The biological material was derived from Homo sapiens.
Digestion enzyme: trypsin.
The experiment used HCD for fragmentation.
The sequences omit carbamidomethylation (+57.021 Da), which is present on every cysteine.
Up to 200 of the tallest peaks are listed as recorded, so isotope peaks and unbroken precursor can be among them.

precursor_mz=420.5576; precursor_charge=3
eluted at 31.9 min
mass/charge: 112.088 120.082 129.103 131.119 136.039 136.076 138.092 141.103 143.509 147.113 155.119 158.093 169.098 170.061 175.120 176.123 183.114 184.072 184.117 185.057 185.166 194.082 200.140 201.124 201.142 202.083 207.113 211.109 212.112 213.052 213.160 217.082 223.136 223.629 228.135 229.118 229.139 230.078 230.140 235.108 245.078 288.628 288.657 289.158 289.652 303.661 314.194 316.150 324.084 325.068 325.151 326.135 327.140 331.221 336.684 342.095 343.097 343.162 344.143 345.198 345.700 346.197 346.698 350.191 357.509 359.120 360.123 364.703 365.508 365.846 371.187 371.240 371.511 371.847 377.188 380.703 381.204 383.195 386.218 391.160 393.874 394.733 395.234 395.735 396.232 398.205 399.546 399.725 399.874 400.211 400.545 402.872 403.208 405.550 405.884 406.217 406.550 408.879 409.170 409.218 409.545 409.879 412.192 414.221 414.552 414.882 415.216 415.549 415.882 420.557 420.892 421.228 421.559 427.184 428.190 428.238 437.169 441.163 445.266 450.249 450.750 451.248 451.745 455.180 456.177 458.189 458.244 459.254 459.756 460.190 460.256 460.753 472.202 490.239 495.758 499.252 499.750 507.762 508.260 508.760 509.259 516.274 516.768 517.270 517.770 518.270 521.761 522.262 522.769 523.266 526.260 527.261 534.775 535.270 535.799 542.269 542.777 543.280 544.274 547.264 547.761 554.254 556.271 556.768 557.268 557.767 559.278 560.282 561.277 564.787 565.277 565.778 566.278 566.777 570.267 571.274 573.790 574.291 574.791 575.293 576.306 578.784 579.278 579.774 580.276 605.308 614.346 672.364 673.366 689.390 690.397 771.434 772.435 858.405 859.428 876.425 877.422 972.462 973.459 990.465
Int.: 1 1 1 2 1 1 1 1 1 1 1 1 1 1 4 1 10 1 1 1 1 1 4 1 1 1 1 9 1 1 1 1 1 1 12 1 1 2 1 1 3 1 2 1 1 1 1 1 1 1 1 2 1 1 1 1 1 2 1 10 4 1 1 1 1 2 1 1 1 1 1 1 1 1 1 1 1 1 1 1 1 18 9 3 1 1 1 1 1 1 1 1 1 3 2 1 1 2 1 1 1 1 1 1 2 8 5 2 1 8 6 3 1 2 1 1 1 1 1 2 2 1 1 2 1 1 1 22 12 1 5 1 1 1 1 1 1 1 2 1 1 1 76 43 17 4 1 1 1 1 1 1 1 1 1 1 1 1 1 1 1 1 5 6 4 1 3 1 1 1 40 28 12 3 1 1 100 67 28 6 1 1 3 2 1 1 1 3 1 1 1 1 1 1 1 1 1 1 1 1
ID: LNDEVIMNRR
Probability: 99%
Molecular formula: C51H90N18O17S
Theoretical neutral mass: 1258.6452 Da
Error: +4.6 ppm
Share of listed intensity explained: 89%
Bond coverage: 9 of 9
Organism: Homo sapiens
Order not shown by the fragments: none
Identified fragments: Imm-R-NH3 112.088; y1-NH3+ 158.093; y1+ 175.120; y1+ isotope 176.123; int VI-CO 185.166; a2+ 200.140; int EV-CO 201.124; a2+ isotope 201.142; int ND-CO 202.083; b2-NH3+ 211.109; b2-NH3+ isotope 212.112; int VI 213.160; int DE-CO 217.082; y3++ 223.136; b2+ 228.135; int EV 229.118; b2+ isotope 229.139; int ND 230.078; b2+ 2nd isotope 230.140; int DE 245.078; y4++ 288.657; y4++ isotope 289.158; y2-NH3+ 314.194; b3-H2O+ 325.151; b3-NH3+ 326.135; b3-NH3+ isotope 327.140; y2+ 331.221; y5-NH3++ 336.684; b3+ 343.162; y5++ 345.198; y5++ isotope 345.700; int NDE 359.120; int NDE isotope 360.123; y6-NH3++ 386.218; y6++ 394.733; y6++ isotope 395.234; y6++ 2nd isotope 395.735; p-H2O+++ 414.552; p-NH3+++ 414.882; p-NH3+++ isotope 415.216; p-NH3+++ 2nd isotope 415.549; p-NH3+++ 3rd isotope 415.882; p+++ 420.557; p+++ isotope 420.892; p+++ 2nd isotope 421.228; p+++ 3rd isotope 421.559; y3-NH3+ 428.238; y3+ 445.266; y7-H2O++ 450.249; y7-H2O++ isotope 450.750; y7-H2O++ 2nd isotope 451.248; y7-H2O++ 3rd isotope 451.745; b4-NH3+ 455.180; int NDEV 458.189; int VIMN 458.244; y7++ 459.254; y7++ isotope 459.756; y7++ 2nd isotope 460.256; y7++ 3rd isotope 460.753; b4+ 472.202; y8-H2O++ 507.762; y8-NH3++ 508.260; y8-NH3++ isotope 508.760; y8-NH3++ 2nd isotope 509.259; y8++ 516.768; y8++ isotope 517.270; y8++ 2nd isotope 517.770; y8++ 3rd isotope 518.270; a5+ 543.280; y4-NH3+ 559.278; y4-NH3+ isotope 560.282; y9-H2O++ 564.787; y9-NH3++ 565.277; y9-NH3++ isotope 565.778; y9-NH3++ 2nd isotope 566.278; y9-NH3++ 3rd isotope 566.777; b5+ 571.274; y9++ 573.790; y9++ isotope 574.291; y9++ 2nd isotope 574.791; y9++ 3rd isotope 575.293; y4+ 576.306; y5-NH3+ 672.364; y5-NH3+ isotope 673.366; y5+ 689.390; y5+ isotope 690.397; y6-NH3+ 771.434; y6-NH3+ isotope 772.435